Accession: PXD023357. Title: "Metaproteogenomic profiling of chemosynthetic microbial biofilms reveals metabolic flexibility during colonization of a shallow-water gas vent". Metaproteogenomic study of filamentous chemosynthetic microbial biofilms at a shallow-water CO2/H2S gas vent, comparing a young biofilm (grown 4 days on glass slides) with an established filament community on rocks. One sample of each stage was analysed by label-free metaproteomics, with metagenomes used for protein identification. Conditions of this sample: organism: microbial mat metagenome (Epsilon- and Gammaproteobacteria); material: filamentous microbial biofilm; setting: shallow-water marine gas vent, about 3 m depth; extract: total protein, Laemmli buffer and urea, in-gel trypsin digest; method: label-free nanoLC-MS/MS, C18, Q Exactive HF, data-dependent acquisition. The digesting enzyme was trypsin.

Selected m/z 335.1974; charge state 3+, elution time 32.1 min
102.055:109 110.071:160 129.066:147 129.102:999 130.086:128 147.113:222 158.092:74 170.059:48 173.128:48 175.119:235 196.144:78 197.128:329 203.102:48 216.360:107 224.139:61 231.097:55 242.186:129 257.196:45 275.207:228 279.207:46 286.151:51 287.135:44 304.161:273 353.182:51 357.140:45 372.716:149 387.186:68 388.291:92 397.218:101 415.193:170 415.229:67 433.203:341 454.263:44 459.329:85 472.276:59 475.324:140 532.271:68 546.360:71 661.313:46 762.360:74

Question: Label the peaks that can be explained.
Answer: 147.11 -> y1 +K, 275.21 -> y2 +K, 388.29 -> y3 +I, 459.33 -> y4 +A, 546.36 -> y5 +S, 129.10 -> y1-H2O, 130.09 -> y1-NH3, 257.20 -> y2-H2O, 372.72 -> y7-H2O^2+, 224.14 -> b2-H2O, 353.18 -> b3-H2O, 102.06 -> immonium E

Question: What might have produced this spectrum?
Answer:
#1 QIESSAIKK (99%)

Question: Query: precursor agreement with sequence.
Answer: Calculated m/z: 335.1976; error: -0.6 ppm.